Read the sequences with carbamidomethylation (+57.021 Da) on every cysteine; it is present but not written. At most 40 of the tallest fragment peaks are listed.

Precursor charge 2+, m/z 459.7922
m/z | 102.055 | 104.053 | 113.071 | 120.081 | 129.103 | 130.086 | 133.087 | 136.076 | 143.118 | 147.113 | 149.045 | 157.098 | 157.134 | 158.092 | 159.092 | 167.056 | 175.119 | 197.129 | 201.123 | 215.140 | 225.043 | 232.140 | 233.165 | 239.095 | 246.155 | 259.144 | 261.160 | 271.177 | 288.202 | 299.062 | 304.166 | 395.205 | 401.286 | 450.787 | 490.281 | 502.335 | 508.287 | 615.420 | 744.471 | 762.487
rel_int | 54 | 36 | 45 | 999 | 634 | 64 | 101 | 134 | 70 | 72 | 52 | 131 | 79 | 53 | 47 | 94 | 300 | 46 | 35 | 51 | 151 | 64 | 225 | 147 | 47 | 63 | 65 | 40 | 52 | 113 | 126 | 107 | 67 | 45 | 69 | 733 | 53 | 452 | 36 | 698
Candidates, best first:
  GVFLTLIR - confident
PTMs: none
Mass error: +0.0 ppm
Matched intensity: 74%
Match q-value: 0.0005
Organism: Trypanosoma brucei
Measured neutral mass: 917.570 Da
Residues the ladder does not order: G1-V2
Peaks accounted for: 120.081 is immonium F, 502.335 is y4, 762.487 is y6, 129.103 is a2, 615.420 is y5, 175.119 is y1, 233.165 is FL-CO internal, 157.098 is b2, 304.166 is b3, 401.286 is y3, 261.160 is FL internal, 158.092 is y1-NH3, 288.202 is y2, 215.140 is LT internal, 197.129 is LT-H2O internal, 450.787 is parent-H2O 2+, 271.177 is y2-NH3, 744.471 is b7

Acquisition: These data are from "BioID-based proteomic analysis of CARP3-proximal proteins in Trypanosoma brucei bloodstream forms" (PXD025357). In terms of species, the sample is from Trypanosoma brucei. Conditions of this sample: material: cells; time: bloodstream form. The digest was prepared with trypsin. The instrument in this experiment was Q Exactive. The peak lists were processed by MaxQuant, which moves fragments of known charge to their 1+ m/z.